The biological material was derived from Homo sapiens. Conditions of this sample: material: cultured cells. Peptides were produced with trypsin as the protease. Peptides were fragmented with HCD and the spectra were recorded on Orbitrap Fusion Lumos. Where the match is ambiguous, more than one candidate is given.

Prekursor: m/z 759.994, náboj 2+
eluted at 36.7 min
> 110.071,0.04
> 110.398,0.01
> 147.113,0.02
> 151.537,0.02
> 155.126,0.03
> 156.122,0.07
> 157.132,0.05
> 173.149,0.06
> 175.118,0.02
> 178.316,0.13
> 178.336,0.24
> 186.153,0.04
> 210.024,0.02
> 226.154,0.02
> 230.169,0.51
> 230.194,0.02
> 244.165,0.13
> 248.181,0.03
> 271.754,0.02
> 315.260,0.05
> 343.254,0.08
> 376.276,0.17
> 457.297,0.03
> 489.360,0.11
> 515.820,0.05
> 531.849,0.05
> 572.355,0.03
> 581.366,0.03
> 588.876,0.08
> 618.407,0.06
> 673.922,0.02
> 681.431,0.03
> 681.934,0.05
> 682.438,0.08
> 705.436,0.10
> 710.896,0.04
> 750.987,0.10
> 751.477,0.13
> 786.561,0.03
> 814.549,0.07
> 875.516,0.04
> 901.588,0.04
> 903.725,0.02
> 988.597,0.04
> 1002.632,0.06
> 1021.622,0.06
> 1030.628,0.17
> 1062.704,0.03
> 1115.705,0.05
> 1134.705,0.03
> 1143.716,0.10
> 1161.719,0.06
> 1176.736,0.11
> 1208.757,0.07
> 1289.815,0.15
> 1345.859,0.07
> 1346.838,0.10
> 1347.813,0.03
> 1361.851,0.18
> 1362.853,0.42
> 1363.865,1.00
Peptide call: [TMT6plex]-LNK[TMT6plex]SELK[TMT6plex]
Chance of being right: 0.99
Runners-up: -
PTMs: a TMT 6/10/11-plex tag on the N-terminus, a TMT 6/10/11-plex tag on K3 and a TMT 6/10/11-plex tag on K7
Explained intensity: 38%
Cleavages seen: 6 of 6
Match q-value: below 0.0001
Taxon: Homo sapiens
Precursor neutral mass: 1517.973 Da
Annotated peaks: 376.276 is y1 | 489.360 is y2 | 618.407 is y3 | 705.436 is y4 | 1062.704 is y5 | 531.849 is y5++ | 1176.736 is y6 | 588.876 is y6++ | 343.254 is b1 | 457.297 is b2 | 814.549 is b3 | 901.588 is b4 | 1030.628 is b5 | 515.820 is b5++ | 1143.716 is b6 | 572.355 is b6++ | 315.260 is a1 | 786.561 is a3 | 1002.632 is a5 | 750.987 is prec-H2O++ | 751.477 is prec-NH3++ | 230.169 is whole tag